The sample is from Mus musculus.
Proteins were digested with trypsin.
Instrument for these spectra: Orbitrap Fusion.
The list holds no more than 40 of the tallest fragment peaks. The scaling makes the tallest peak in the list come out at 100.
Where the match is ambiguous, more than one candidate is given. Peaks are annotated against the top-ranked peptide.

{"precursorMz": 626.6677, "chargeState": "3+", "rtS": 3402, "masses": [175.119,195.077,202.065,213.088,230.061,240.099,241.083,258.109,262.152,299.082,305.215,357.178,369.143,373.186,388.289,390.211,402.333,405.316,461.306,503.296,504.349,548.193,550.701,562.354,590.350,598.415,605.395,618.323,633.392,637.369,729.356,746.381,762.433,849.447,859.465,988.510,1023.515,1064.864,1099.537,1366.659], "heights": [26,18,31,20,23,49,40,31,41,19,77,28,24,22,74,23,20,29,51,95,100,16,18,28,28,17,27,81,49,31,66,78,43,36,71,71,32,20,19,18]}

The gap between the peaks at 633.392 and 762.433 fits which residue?
It works out to 129.041, which fits glutamate (E) (residue mass 129.043).

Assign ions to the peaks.
175.119 [y(1) +R], 262.152 [y(2) +S], 390.211 [y(3) +Q], 503.296 [y(4) +I], 618.323 [y(5) +D], 746.381 [y(6) +Q], 859.465 [y(7) +L], 988.510 [y(8) +E], 504.349 [b(2) +AK[+304.2071]], 633.392 [b(3) +E], 762.433 [b(4) +E], 373.186 [y(3)-NH3], 729.356 [y(6)-NH3], 1099.537 [y(9)-NH3], 605.395 [a(3)], 240.099 [int(EQ-H2O)], 258.109 [int(EQ)], 357.178 [int(LQD)], 562.354 [int(K[+304.2071]E)], 305.215 [tag ion]

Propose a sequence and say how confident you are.
1. AK[+304.2071]EEQELQDIQSR | 99%

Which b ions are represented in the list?
b2, b3 and b4.

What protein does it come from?
Neuronal membrane glycoprotein M6-b (Gpm6b, P35803), residues 307 to 319.

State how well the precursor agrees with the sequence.
Against the calculated m/z of 626.6678, the error is -0.1 ppm.